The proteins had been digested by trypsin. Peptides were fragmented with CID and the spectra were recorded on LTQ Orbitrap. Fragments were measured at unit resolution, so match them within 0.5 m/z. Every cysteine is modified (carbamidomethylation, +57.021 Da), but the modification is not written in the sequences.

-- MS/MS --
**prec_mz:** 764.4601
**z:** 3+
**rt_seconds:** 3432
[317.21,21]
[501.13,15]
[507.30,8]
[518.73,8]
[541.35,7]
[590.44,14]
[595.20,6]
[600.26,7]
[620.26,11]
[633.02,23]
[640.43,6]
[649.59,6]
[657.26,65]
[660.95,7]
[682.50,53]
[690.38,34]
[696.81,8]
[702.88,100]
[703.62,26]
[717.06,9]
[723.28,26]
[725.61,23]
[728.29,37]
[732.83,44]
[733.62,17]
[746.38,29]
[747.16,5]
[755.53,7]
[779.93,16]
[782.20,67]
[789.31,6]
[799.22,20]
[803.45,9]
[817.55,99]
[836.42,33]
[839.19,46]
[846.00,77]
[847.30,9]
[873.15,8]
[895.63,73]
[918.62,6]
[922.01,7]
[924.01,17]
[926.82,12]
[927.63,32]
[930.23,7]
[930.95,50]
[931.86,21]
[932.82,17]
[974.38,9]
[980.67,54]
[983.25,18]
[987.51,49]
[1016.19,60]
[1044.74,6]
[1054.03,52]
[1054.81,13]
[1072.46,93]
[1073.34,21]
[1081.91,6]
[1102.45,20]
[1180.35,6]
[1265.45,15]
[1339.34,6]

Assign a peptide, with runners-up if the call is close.
ALPPQIIIGAQYVQAAGVALGLK
Conf.: 99%
Lower-ranked matches: none

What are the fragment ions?
b15^2 = 782.20, y7 = 657.26, y21^2 = 1054.03, y8 = 728.29, y17^2 = 836.42, y10 = 927.63, y15^2 = 723.28, y3 = 317.21, y9 = 799.22, b11 = 1102.45, y16^2 = 779.93, b12 = 1265.45, y5 = 501.13, b6 = 620.26, b10 = 974.38, b5 = 507.30, y6 = 600.26, y12^2 = 595.20, y7-17 = 640.43

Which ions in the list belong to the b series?
b5, b6, b10, b11, b12 and b15.